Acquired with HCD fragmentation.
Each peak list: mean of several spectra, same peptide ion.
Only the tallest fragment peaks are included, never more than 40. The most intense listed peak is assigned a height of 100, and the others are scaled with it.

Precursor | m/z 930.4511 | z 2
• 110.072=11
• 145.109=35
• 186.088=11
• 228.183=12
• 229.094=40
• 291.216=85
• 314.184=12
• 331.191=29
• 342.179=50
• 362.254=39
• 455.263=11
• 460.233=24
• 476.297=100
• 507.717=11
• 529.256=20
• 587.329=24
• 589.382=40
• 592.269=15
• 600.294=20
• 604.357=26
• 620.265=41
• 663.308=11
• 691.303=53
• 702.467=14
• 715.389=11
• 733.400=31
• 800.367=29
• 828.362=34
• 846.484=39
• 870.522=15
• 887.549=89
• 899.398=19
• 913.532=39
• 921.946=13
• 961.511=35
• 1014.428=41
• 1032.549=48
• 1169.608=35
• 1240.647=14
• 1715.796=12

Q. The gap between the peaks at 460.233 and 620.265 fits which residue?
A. Subtraction gives 160.032, which matches the residue mass of cysteine (C) with carbamidomethylation (160.031).

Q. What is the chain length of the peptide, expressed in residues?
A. The peptide has 13 residues.

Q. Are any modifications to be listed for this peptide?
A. Yes. Present: an iTRAQ 4-plex tag on the N-terminus, carbamidomethylation on C3 and an iTRAQ 4-plex tag on K13.

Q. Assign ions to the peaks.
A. {"Imm-H": 110.072, "tag ion": 145.109, "internal QG": 186.088, "y1": 291.216, "b1": 331.191, "b2": 460.233, "y3": 476.297, "b7++": 507.717, "y4-NH3": 587.329, "a3": 592.269, "y4": 604.357, "b3": 620.265, "a4": 663.308, "b4": 691.303, "y5-H2O": 715.389, "y5": 733.400, "a5": 800.367, "b5": 828.362, "y6": 846.484, "b6": 899.398, "p-NH3++": 921.946, "y7": 961.511, "b7": 1014.428, "y8": 1032.549, "y9": 1169.608, "y10": 1240.647}

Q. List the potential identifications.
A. (+144.10)-WEC(+57.02)AHADIEQGQK(+144.10)
Confidence: 0.99

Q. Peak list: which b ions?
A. b1, b2, b3, b4, b5, b6 and b7.

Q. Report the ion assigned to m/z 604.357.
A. That's y4 at m/z 604.357, in other words the last 4 residues (QGQK), charge 1+.

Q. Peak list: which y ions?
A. y1, y3, y4, y5, y6, y7, y8, y9 and y10.